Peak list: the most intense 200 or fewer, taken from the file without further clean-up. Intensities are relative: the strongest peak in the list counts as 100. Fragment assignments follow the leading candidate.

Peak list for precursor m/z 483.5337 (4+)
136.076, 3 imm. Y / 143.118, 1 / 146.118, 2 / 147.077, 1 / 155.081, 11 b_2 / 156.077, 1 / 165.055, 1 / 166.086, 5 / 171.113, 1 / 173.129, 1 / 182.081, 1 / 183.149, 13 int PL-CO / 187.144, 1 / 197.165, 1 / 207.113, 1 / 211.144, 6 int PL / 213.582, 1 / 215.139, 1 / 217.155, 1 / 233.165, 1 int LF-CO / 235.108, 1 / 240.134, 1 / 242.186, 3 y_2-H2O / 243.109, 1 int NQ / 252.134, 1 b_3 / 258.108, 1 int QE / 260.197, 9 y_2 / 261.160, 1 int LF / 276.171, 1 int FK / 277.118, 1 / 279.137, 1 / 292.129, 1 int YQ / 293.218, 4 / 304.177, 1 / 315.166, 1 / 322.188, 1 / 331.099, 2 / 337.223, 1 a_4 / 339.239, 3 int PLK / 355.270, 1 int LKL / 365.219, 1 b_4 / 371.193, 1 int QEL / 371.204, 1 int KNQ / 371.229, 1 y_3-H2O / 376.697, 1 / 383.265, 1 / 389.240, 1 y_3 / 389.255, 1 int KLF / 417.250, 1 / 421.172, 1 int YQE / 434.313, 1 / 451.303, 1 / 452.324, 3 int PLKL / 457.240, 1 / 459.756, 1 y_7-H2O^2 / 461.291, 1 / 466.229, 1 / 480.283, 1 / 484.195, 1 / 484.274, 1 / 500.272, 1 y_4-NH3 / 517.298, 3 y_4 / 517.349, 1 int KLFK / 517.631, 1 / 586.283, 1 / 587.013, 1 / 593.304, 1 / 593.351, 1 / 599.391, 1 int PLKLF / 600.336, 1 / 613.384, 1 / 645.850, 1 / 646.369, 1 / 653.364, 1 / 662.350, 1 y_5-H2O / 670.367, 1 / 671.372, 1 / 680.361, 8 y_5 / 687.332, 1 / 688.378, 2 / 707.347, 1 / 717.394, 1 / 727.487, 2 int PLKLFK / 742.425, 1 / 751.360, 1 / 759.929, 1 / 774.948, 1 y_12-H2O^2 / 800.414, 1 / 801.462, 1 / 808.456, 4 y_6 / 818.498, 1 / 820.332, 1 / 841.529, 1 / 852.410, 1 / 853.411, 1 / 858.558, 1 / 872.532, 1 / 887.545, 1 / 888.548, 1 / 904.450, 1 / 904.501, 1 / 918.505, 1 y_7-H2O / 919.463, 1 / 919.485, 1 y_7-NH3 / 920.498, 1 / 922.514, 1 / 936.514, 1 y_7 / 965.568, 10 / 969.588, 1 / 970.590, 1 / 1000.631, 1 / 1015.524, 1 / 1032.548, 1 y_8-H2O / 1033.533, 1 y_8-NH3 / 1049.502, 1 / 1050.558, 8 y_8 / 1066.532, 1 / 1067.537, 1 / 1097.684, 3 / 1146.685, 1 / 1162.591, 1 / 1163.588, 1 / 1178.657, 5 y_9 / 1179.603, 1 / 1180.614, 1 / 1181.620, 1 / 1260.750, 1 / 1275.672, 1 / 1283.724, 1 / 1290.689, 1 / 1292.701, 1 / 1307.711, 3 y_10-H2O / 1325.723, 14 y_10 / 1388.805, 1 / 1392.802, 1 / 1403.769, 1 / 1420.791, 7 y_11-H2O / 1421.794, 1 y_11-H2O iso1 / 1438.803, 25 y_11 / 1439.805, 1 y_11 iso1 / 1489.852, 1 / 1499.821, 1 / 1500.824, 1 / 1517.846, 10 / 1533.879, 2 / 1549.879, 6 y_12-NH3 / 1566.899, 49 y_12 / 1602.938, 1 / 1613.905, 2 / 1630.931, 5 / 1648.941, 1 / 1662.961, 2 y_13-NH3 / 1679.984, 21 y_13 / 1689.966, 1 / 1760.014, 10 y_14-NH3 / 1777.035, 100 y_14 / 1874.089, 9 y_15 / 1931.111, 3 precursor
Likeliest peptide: GPPLKLFKNQKYQELK
Confidence: 99%
Modified residues: none; Precursor mass error: +0.9 ppm; Cleavages seen: 14 of 15; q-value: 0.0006; Residues the ladder does not order: L15-K16

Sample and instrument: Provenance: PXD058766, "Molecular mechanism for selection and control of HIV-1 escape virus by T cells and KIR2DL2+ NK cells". Organisms in this study: Homo sapiens and Human immunodeficiency virus 1. Sample details: strain: CD4.221-C*12:02; material: B lymphoblastoid cells; treatment: HIV-1 NL4-3 PolV472A infection; genotype: virus Pol V472A mutant; time: 3 days post infection; extract: HLA class I peptides (W6/32 immunoprecipitation); fraction: even fraction pool. Digestion: none; peptides measured without protease treatment. Acquisition was done on Q Exactive HF.